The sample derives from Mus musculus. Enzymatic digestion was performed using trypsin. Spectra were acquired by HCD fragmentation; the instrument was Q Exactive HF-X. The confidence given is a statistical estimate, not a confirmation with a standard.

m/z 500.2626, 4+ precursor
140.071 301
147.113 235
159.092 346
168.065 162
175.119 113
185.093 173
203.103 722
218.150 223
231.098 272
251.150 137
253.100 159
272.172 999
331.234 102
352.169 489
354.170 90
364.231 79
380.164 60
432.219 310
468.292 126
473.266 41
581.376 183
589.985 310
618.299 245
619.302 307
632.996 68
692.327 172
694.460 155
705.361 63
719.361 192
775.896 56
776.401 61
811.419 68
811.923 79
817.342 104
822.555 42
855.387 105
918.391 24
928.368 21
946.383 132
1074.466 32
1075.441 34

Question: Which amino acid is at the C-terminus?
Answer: K, that is, lysine.

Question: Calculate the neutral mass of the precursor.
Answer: With 1.00728 as the proton mass, (m/z − 1.00728) × 4 = 1997.021 Da.

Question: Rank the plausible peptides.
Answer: TEWSREEEEKLLHLAK [99%]

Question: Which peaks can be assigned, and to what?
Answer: a2 = 203.103, imm(W) = 159.092, y14+++ = 589.985, b2 = 231.098, y1 = 147.113, y2 = 218.150, y5 = 581.376, y6 = 694.460, y4 = 468.292, y3 = 331.234, internal LLH = 364.231, y15+++ = 632.996, y7 = 822.555, b7 = 918.391

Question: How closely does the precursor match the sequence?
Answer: Calculation gives m/z 500.2627, hence an error of -0.3 ppm.